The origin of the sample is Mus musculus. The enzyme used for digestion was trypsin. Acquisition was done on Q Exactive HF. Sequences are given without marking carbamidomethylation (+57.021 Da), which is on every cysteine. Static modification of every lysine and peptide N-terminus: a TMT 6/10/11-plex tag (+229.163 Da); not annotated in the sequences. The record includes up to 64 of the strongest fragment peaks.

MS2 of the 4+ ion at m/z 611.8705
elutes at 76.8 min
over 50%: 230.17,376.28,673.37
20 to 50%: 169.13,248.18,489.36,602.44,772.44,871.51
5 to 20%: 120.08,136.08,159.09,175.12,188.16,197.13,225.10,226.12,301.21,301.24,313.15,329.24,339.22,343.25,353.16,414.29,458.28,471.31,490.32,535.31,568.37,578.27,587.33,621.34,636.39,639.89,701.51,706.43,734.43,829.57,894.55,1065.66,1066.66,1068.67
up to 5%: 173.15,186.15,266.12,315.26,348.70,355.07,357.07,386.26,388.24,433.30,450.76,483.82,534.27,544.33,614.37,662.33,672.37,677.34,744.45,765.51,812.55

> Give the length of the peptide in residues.
18 residues.

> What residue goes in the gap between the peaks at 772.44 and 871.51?
The residue matching the gap of 99.07 is valine (V), residue mass 99.07.

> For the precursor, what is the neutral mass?
By the relation M = (m/z − 1.00728) × 4, M is 2443.453 Da.

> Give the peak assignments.
169.13 -> int. VP-CO | 197.13 -> int. VP | 225.10 -> int. SH | 226.12 -> int. PQ | 230.17 -> tag ion | 266.12 -> int. HQ | 313.15 -> int. PQS | 315.26 -> a1 | 343.25 -> b1 | 353.16 -> int. QSH | 376.28 -> y1 | 471.31 -> b2 | 483.82 -> y6++ | 489.36 -> y2 | 578.27 -> int. PQSHQ | 602.44 -> y3 | 639.89 -> y9++ | 673.37 -> b4 | 677.34 -> int. PQSHQV | 701.51 -> y4 | 744.45 -> a5 | 772.44 -> b5 | 812.55 -> y5-NH3 | 829.57 -> y5 | 871.51 -> b6

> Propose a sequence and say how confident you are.
- LQSDVVVPVPQSHQVLIK: confident

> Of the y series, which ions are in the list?
y1, y2, y3, y4, y5, y6 and y9.